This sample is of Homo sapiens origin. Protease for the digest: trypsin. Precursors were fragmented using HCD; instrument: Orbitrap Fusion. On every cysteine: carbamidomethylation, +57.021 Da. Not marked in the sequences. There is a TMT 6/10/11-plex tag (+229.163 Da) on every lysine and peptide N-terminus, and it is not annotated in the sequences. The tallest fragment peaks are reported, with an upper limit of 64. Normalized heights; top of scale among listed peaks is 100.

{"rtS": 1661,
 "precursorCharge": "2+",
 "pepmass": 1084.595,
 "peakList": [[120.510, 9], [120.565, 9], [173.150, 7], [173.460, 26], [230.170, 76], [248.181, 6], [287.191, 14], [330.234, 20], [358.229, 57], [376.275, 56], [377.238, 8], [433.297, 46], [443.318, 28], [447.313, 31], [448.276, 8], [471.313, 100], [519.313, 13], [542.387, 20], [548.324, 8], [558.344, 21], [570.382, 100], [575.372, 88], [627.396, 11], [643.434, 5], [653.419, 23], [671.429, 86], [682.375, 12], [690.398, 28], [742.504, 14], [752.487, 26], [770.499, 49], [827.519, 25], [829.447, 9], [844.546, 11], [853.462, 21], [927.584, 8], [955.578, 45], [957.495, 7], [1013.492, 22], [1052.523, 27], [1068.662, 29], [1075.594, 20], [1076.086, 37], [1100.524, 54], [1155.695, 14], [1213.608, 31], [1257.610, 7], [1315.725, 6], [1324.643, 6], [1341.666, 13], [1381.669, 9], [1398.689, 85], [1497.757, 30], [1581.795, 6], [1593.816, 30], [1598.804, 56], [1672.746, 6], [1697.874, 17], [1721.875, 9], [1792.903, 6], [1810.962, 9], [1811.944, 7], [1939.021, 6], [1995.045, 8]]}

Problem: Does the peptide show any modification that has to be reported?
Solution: Nope.

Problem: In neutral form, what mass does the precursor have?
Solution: Computed: 2167.175 Da. Method: (m/z − 1.00728) × 2.

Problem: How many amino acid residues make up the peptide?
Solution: Residue count: 16.

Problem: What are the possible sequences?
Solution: GALVTVGQLSCYDQAK
Match probability: 0.99
Lower-ranked matches: nothing close

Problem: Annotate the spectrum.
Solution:
- 376.275: y(1)
- 447.313: y(2)
- 575.372: y(3)
- 690.398: y(4)
- 853.462: y(5)
- 1013.492: y(6)
- 1100.524: y(7)
- 1213.608: y(8)
- 1341.666: y(9)
- 1398.689: y(10)
- 1497.757: y(11)
- 1598.804: y(12)
- 1697.874: y(13)
- 1810.962: y(14)
- 287.191: b(1)
- 358.229: b(2)
- 471.313: b(3)
- 570.382: b(4)
- 671.429: b(5)
- 770.499: b(6)
- 827.519: b(7)
- 955.578: b(8)
- 1068.662: b(9)
- 1155.695: b(10)
- 1315.725: b(11)
- 1593.816: b(13)
- 1721.875: b(14)
- 1792.903: b(15)
- 558.344: y(3)-NH3
- 1324.643: y(9)-NH3
- 1381.669: y(10)-NH3
- 653.419: b(5)-H2O
- 752.487: b(6)-H2O
- 330.234: a(2)
- 443.318: a(3)
- 542.387: a(4)
- 643.434: a(5)
- 742.504: a(6)
- 927.584: a(8)
- 1075.594: parent-H2O++
- 1076.086: parent-NH3++
- 230.170: whole tag

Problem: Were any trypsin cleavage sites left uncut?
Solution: None present.

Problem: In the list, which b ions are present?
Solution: b1, b2, b3, b4, b5, b6, b7, b8, b9, b10, b11, b13, b14 and b15.

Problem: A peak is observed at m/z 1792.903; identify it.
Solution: Ion: b(15). m/z: 1792.903. Corresponds to the first 15 residues (GALVTVGQLSCYDQA), charge 1+.

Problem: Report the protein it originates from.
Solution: Mitochondrial dicarboxylate carrier (SLC25A10, Q9UBX3), residues 171 to 186.